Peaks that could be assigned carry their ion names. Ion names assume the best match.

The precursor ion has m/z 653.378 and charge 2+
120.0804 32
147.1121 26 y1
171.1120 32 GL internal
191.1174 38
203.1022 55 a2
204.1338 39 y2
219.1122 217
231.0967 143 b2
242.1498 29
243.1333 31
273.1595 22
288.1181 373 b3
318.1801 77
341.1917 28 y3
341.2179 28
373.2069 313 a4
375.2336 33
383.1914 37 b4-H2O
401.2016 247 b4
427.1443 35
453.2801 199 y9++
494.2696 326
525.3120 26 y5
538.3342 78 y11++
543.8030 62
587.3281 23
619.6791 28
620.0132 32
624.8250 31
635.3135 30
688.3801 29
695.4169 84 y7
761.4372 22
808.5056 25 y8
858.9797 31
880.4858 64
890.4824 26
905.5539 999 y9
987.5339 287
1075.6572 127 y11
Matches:
* TEGLPLGLIAHGK 0.99
PTMs: none; Chemical formula: C59H100N16O17; Theoretical neutral mass: 1304.7452 Da; Share of listed intensity explained: 65%; Bonds covered: 9 of 12; Stretches of unproven order: T1-E2, G7-L8, I9-A10

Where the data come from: Precursors were fragmented using HCD. Source: synthetic peptides.